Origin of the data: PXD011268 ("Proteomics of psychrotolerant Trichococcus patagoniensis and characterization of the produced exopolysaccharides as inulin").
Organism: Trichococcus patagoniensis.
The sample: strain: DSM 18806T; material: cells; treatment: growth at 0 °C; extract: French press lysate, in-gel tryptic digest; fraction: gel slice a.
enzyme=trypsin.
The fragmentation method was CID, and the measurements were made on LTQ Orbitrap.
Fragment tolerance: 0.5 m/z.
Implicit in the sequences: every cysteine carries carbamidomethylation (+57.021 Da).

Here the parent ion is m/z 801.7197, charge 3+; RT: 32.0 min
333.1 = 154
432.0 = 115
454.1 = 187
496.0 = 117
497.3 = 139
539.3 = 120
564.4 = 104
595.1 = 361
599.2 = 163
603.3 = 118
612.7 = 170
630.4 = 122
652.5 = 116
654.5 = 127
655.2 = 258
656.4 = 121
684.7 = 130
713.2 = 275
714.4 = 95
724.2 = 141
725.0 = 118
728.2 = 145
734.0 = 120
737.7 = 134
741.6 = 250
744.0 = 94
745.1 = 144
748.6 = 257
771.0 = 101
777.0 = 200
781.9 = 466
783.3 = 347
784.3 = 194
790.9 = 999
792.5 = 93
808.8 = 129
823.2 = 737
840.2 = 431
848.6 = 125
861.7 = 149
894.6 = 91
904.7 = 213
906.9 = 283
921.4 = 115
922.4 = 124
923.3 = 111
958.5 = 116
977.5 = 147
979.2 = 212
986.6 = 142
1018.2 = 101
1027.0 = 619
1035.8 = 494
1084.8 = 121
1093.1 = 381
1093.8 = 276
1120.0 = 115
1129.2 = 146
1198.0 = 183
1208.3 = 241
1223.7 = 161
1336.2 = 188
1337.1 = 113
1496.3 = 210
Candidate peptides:
* AAHDSGAALLCQNDGVVEYVDAK 0.99
Modified residues: only the fixed ones
Calculated mass: 2402.1172 Da
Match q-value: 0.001
Protein's organism: Trichococcus patagoniensis
Measured neutral mass: 2402.137 Da
Order not fixed by the main ion series: A1-A8
Assignments:
y3: 333.1
y4: 432.0
y5: 595.1
y6: 724.2
y7: 823.2
y8: 922.4
y9: 979.2
y11: 1208.3
y12: 1336.2
y13: 1496.3
y13++: 748.6
y15++: 861.7
b10++: 454.1
b13++: 655.2
b15++: 741.6
b16++: 790.9
b17++: 840.2
b18++: 904.7
b19++: 986.6
b20++: 1035.8
b21++: 1093.1
b22++: 1129.2
b16-H2O++ or b16-NH3++: 781.9
y12 isotope: 1337.1